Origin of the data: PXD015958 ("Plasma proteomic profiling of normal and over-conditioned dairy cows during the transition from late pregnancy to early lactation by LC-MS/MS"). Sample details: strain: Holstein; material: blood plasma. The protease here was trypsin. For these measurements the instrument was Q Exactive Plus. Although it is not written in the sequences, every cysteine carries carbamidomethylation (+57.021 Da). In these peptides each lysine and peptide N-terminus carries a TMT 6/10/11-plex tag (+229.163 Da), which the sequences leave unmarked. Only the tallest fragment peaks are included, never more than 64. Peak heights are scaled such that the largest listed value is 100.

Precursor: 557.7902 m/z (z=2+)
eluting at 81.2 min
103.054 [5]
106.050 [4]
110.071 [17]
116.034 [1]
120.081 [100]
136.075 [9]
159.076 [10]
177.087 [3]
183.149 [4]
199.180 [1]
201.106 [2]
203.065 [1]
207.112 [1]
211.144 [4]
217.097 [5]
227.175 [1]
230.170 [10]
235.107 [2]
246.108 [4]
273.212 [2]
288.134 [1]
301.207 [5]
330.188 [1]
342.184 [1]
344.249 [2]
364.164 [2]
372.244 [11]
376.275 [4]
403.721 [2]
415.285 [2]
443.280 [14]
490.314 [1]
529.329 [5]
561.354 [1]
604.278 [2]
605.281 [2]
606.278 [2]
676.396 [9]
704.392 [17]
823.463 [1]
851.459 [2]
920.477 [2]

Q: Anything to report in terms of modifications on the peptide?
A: No, nothing to report.

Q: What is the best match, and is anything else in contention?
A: AAANFFSAS (0.99)

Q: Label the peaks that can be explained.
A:
106.050  y1
177.087  y2
301.207  b1
372.244  b2
443.280  b3
704.392  b5
851.459  b6
159.076  y2-H2O
246.108  y3-H2O
920.477  b7-H2O
273.212  a1
344.249  a2
415.285  a3
676.396  a5
823.463  a6
207.112  int(FS-CO)
217.097  int(FS-H2O)
235.107  int(FS)
120.081  imm(F)
230.170  intact tag